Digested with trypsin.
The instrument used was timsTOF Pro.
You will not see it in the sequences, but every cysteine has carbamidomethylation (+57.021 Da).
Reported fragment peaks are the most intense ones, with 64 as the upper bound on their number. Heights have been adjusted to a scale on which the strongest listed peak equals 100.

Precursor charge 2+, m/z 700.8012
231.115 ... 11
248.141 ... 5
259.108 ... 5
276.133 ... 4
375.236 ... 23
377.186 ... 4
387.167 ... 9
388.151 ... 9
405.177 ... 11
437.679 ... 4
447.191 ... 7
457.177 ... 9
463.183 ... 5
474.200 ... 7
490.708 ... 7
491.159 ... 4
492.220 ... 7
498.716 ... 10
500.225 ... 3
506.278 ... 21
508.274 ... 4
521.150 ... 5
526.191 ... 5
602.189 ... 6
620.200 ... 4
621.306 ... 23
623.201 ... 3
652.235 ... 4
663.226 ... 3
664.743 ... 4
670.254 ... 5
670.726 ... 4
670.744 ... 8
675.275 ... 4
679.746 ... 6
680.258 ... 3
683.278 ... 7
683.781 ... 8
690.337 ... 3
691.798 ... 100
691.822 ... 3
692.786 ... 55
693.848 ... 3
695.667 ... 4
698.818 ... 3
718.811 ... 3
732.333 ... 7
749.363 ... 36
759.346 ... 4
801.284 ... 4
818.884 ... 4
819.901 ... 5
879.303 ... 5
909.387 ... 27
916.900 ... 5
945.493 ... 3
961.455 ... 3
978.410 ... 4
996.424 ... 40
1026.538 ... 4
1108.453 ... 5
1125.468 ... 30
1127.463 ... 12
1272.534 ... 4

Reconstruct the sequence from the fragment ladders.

Given a precursor m/z of 700.8012 and a charge of 2+, the neutral mass equals 1399.588 Da.

y ladder, read from the C-terminal end, beginning with water plus a proton (19.018):
y(n) 375.236: +356.218 = a gap that this step does not resolve
y(n) 506.278: +131.042 = M
y(n) 621.306: +115.028 = D
y(n) 749.363: +128.057 = Q
y(n) 909.387: +160.024 = C(+57.02)
y(n) 996.424: +87.037 = S
y(n) 1125.468: +129.044 = E
y(n) 1272.534: +147.066 = F
Taking the last y ion from MH+ leaves 128.06 = Q

b ions: N-terminus first, starting mass one proton (1.007):
b2 276.133: +275.126 = a gap that could be F + Q, or K + M(+15.99)
b3 405.177: +129.044 = E
b5 652.235: +247.058 = a gap that could be C(+57.02) + S

Combined: QFESCQDM(356.218 Da). These steps give only the mass of each gap.

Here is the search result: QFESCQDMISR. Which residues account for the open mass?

ISR weighs 356.217, for the gap of 356.218.
Peptide mass: 1399.586 Da (calculated).

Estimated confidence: 99%
Matched peaks: 375.236 is y3 | 506.278 is y4 | 621.306 is y5 | 749.363 is y6 | 909.387 is y7 | 996.424 is y8 | 498.716 is y8^2 | 1125.468 is y9 | 1272.534 is y10 | 276.133 is b2 | 405.177 is b3 | 652.235 is b5 | 732.333 is y6-NH3 | 978.410 is y8-H2O | 1108.453 is y9-NH3 | 259.108 is b2-NH3 | 387.167 is b3-H2O | 388.151 is b3-NH3 | 474.200 is b4-H2O | 248.141 is a2 | 377.186 is a3 | 691.798 is prec-H2O^2 | 447.191 is int DMIS | 491.159 is int SCQD